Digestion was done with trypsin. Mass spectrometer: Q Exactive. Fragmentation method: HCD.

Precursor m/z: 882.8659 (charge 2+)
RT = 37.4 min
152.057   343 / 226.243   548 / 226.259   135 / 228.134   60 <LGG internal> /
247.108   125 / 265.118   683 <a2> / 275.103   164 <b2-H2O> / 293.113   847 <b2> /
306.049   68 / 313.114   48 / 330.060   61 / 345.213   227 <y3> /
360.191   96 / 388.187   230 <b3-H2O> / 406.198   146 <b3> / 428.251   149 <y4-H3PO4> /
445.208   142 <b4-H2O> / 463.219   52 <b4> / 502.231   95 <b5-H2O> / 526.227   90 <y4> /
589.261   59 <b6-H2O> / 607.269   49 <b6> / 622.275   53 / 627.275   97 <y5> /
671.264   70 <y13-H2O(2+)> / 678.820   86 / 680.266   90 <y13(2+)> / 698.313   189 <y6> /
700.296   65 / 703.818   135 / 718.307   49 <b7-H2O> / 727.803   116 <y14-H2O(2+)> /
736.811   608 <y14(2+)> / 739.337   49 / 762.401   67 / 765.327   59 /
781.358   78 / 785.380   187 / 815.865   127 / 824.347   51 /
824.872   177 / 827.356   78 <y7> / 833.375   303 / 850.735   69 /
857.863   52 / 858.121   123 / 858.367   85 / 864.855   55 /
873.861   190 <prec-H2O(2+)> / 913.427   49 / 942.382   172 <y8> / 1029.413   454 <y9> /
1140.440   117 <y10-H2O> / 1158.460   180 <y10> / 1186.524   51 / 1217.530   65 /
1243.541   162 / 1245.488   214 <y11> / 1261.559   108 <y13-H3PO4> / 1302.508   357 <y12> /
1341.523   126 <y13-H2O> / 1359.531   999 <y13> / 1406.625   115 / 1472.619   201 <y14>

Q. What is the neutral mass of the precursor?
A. In daltons, 1763.717, from (m/z − 1.00728) × 2.

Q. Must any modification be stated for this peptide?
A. Yes - phosphorylation on T13.

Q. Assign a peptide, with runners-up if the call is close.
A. EYLGGSESDEATT[Phospho]PTK
Certainty: 95%
Lower-ranked matches: nothing close

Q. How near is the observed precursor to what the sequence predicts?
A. Taking 882.8642 as the calculated m/z, the error equals +1.9 ppm.

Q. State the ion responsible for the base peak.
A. m/z 1359.531 is due to y13, that is, the last 13 residues (GGSESDEATTPTK), charge 1+.

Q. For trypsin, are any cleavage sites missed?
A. Zero.

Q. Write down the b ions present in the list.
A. b2, b3, b4 and b6.